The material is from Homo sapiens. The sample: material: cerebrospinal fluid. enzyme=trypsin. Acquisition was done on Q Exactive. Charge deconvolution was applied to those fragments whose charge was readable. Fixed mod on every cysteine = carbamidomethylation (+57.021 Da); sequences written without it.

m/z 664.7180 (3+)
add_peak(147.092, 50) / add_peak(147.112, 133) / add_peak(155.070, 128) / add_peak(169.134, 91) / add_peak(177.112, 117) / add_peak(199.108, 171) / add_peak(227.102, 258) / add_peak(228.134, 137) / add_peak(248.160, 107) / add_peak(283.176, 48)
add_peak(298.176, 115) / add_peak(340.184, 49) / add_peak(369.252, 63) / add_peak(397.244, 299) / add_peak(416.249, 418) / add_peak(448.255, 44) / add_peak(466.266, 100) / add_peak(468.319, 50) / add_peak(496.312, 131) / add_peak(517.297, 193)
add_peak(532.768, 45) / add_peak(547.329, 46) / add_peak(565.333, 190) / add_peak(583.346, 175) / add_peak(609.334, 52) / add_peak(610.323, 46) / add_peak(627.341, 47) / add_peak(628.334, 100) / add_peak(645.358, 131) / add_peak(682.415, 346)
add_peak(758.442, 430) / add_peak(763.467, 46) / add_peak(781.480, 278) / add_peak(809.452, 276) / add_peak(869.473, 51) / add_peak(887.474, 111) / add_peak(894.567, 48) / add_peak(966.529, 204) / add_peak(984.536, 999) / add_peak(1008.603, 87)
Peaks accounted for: y_1+ at 147.112, y_2+ at 248.160, y_4+ at 416.249, y_5+ at 517.297, y_6+ at 645.358, y_7+ at 758.442, y_8+ at 887.474, y_9+ at 984.536, b_4+ at 397.244, b_5+ at 496.312, b_6+ at 583.346, b_7+ at 682.415, b_8+ at 781.480, b_9+ at 894.567, b_10+ at 1008.603, y_6-H2O+ at 627.341, y_6-NH3+ at 628.334, y_8-H2O+ at 869.473, y_9-H2O+ at 966.529, b_6-H2O+ at 565.333, b_8-H2O+ at 763.467, a_2+ at 169.134, a_4+ at 369.252, a_5+ at 468.319, int(TP) at 199.108, int(PE) at 227.102, int(IN) at 228.134, int(PSL) at 298.176, int(PEL) at 340.184
Proposed sequence: VPSLVSVVINPELQTPATK, probability 99%
Elemental formula: C90H154N22O28
Calculated mass: 1991.1303 Da
Matched intensity: 85%
Cleavages seen: 14 of 18
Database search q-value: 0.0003
Protein match: Reelin (RELN, P78509)
Taxon: Homo sapiens
Neutral mass: 1991.132 Da
Order not shown by the fragments: V1-L4, P16-A17